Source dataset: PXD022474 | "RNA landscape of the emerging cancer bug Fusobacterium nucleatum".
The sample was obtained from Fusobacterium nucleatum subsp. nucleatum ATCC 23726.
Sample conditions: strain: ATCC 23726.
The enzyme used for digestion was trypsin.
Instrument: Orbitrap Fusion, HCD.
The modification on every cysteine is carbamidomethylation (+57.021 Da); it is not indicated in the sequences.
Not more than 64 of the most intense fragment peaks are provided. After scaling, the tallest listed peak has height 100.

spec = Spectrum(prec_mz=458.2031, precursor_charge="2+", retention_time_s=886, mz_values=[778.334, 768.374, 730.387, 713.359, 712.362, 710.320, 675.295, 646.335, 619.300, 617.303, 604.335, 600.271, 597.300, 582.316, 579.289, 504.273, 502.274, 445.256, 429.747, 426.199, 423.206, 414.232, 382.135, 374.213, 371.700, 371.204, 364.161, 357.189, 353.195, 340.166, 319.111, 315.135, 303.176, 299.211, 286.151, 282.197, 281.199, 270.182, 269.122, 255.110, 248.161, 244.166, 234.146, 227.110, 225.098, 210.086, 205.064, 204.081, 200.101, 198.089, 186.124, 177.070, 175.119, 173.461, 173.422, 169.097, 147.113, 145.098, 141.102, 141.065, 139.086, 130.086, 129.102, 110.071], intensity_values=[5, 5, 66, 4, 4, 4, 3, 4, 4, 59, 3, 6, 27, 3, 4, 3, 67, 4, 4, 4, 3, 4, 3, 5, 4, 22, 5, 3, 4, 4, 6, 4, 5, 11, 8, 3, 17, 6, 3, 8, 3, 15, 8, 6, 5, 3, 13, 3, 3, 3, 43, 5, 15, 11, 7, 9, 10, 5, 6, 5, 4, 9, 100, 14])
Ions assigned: 147.113 [y1], 234.146 [y2], 371.204 [y3], 597.300 [y5], 768.374 [y7], 205.064 [b2], 319.111 [b3], 129.102 [y1-H2O], 130.086 [y1-NH3], 353.195 [y3-H2O], 579.289 [y5-H2O], 141.065 [b2-CH4SO], 255.110 [b3-CH4SO], 177.070 [a2], 110.071 [imm. H]
Interpretation: M(ox)GNPEHSK (near certain, 99%)
Chemical formula: C36H58N12O14S
Bonds covered: 6 of 7
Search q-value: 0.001
Organism: Fusobacterium nucleatum
Termini: one end was not made by the enzyme
Residues whose order the peaks leave open: P4-E5